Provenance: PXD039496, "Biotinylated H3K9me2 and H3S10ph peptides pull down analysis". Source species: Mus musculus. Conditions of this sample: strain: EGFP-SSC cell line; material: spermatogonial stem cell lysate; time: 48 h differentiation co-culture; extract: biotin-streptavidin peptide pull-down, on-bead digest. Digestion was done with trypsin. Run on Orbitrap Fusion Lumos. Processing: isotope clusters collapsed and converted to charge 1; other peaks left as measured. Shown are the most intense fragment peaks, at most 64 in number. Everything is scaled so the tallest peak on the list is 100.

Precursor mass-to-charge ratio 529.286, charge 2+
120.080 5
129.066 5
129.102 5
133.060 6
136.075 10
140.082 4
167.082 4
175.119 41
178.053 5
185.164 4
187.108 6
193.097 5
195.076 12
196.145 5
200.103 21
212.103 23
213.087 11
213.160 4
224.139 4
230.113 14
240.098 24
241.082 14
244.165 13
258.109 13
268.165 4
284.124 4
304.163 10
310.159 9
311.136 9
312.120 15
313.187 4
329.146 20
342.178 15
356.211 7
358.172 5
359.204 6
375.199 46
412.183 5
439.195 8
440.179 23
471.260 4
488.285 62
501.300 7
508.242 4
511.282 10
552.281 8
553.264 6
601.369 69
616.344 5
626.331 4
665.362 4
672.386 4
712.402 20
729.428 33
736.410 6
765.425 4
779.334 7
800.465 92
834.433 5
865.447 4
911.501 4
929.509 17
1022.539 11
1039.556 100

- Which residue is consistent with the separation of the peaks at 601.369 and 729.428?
  Measured gap 128.059 versus residue mass 128.059: a match to glutamine (Q).

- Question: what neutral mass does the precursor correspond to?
  1056.557 Da, calculated as (m/z − 1.00728) × 2.

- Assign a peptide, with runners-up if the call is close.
  QEAQLLAER - 99%

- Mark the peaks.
  175.119: y1, 200.103: internal AQ, 230.113: a2, 240.098: b2-H2O, 241.082: b2-NH3, 258.109: b2, 304.163: y2, 311.136: b3-H2O, 312.120: b3-NH3, 313.187: internal AQL, 329.146: b3, 356.211: y6-H2O++, 358.172: y3-NH3, 375.199: y3, 439.195: b4-H2O, 440.179: b4-NH3, 471.260: y4-NH3, 488.285: y4, 552.281: b5-H2O, 553.264: b5-NH3, 601.369: y5, 665.362: b6-H2O, 712.402: y6-NH3, 729.428: y6, 800.465: y7, 865.447: b8-H2O, 911.501: y8-H2O, 929.509: y8